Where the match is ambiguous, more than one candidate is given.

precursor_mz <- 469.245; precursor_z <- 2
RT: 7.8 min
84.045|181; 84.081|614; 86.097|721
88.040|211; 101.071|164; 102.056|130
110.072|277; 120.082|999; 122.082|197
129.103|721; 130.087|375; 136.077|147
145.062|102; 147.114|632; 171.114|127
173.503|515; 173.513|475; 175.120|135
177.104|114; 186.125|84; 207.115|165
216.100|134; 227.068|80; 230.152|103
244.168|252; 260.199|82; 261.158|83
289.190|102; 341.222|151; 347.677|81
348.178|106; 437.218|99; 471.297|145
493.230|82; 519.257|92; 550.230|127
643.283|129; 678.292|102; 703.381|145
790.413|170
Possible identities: {"FSSNNVAAK": 0.95}
Modifications: none | Chemical formula: C40H64N12O14 | Bonds covered: 5 of 8 | Protein: Serine/threonine protein kinase KIN1 (KIN1, P13185) | Observed mass: 936.475 Da | Order not shown by the fragments: S3-N5
Peak labels: immonium K-NH3 at 84.081, immonium F at 120.082, y1-H2O at 129.103, y1-NH3 at 130.087, y1 at 147.114, a2 at 207.115, y3 at 289.190, b5 at 550.230, y7 at 703.381, y8 at 790.413

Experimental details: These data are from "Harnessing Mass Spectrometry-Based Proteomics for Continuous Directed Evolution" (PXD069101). The sample comes from Saccharomyces cerevisiae. Conditions of this sample: method: nano C18 LC, Orbitrap Fusion DDA, label-free. Protease: trypsin. Acquired with HCD fragmentation.